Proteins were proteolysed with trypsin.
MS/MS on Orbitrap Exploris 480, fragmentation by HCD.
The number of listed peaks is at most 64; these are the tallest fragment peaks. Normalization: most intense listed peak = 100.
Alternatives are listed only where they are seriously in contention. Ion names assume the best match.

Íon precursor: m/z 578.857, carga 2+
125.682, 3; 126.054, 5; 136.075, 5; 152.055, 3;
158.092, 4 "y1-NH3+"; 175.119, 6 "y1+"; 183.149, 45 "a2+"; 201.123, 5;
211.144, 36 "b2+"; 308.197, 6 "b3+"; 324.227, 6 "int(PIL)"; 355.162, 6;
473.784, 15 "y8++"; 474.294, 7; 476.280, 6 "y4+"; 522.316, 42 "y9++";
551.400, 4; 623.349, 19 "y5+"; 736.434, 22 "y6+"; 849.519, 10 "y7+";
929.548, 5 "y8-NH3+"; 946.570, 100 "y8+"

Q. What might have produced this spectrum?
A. LPPILFLTSR
Est. probability: 99%

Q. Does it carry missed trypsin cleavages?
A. There are none.

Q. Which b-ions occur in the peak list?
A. b2 and b3.

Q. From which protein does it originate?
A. Response regulator, OmpR-family (Rmet_4162, Q1LFP7), residues 73 to 82.

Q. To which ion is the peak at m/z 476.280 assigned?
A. m/z 476.280 is assigned as y4+, that is, the last 4 residues (LTSR), charge 1+.